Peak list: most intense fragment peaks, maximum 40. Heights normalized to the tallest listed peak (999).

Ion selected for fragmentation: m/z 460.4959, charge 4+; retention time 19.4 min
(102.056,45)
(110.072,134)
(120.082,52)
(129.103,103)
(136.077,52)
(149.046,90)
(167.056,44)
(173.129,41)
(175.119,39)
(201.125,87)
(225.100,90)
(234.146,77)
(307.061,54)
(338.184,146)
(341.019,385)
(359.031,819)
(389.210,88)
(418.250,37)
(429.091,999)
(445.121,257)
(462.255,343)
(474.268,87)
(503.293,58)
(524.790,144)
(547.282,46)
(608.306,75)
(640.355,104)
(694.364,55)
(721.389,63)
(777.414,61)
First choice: SHIPENLTGIHHNTLR
Est. probability: 0.99
Runners-up: none found
Mods: none
Molecular formula: C79H127N27O24
Calculated monoisotopic mass: 1837.9547 Da
Explained intensity: 22%
Cleavages seen: 8 of 15
Protein match: Glucosidase 2 subunit alpha (ROT2, P38138)
Residues: 875-890
Species: Saccharomyces cerevisiae
Measured neutral mass: 1837.954 Da
Assigned peaks: immonium E at 102.056, immonium H at 110.072, y1 at 175.119, b2 at 225.100, b3 at 338.184, y6++ at 389.210, y8++ at 474.268, y4 at 503.293, y9++ at 524.790, y5 at 640.355, y12-NH3++ at 694.364, y6 at 777.414

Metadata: Source organism: Saccharomyces cerevisiae. The sample: material: mitochondria; method: Orbitrap Exploris 480, DDA positive mode. Protease: trypsin.